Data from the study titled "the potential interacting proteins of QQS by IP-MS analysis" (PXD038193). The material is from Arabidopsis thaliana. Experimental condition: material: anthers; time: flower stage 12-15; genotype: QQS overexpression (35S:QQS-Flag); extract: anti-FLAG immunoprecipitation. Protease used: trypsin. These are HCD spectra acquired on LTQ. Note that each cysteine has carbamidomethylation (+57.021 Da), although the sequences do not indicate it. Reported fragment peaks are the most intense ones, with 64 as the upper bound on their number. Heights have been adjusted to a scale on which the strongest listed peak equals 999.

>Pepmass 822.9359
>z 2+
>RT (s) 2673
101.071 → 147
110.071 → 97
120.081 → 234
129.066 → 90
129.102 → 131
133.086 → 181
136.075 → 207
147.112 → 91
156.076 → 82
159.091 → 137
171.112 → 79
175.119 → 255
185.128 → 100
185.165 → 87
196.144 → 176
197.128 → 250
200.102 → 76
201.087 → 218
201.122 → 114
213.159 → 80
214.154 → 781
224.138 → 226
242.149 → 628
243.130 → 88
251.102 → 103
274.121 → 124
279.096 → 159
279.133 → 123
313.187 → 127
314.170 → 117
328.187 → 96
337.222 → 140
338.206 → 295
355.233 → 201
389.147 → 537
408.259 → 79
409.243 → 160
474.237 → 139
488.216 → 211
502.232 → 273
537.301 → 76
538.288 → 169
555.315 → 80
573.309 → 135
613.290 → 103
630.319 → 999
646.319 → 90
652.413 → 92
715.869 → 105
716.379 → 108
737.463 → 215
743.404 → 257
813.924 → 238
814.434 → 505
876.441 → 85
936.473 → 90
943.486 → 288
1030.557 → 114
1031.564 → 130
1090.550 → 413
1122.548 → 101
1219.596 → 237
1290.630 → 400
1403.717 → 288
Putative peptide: QIIAEFEALPEQTR 0.99
Calculated mass: 1643.8519 Da; Intensity explained: 60%; Protein's organism: Arabidopsis thaliana; Peptide ends: one end was not made by the enzyme
Labelled peaks:
a1 101.07
immonium F 120.08
y1 175.12
int IA 185.13
int AE 201.09
a2 214.15
b2-H2O 224.14
b2 242.15
int IAE 314.17
b3-H2O 337.22
b3-NH3 338.21
b3 355.23
b4-H2O 408.26
b4-NH3 409.24
b5-H2O 537.30
b5-NH3 538.29
b5 555.32
y5-NH3 613.29
y5 630.32
y6 743.40
precursor-H2O^2 813.92
y7 814.43
y8 943.49
y9 1090.55
y10 1219.60
y11 1290.63
y12 1403.72